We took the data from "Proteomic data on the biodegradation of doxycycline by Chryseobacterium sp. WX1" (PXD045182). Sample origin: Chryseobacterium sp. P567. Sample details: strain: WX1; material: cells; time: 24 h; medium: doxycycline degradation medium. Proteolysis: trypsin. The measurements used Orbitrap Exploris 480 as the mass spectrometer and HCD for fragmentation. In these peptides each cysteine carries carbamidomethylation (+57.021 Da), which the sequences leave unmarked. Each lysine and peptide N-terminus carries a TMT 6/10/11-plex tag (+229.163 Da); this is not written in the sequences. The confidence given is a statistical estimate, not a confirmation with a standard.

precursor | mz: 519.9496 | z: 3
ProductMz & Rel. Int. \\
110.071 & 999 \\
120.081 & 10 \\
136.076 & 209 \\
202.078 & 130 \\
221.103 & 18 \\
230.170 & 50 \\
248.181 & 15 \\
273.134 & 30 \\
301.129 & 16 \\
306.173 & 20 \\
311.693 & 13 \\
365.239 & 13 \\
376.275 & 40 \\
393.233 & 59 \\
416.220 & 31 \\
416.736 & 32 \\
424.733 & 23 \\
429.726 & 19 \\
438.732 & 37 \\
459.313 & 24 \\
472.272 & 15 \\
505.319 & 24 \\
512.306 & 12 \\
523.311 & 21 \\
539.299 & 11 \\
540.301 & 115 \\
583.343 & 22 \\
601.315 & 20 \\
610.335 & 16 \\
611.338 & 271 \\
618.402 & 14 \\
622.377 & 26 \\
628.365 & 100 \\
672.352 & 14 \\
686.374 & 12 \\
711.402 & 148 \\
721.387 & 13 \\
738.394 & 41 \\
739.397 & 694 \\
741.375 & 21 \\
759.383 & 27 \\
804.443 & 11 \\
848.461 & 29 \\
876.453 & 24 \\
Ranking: {"QNEASLYM[+15.9949]K": 0.90}
Mass error: -0.3 ppm; Intensity explained: 14%; Backbone bonds with an ion: 7 of 8; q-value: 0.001; Measured neutral mass: 1556.827 Da; Residues whose order the peaks leave open: Q1-N2
Peaks accounted for:
- y1, 376.275
- y2, 523.311
- y3, 686.374
- b2, 472.272
- b3, 601.315
- b4, 672.352
- b5, 759.383
- y2-CH4SO, 459.313
- y3-CH4SO, 622.377
- b5-H2O, 741.375
- Y immonium, 136.076
- whole tag, 230.170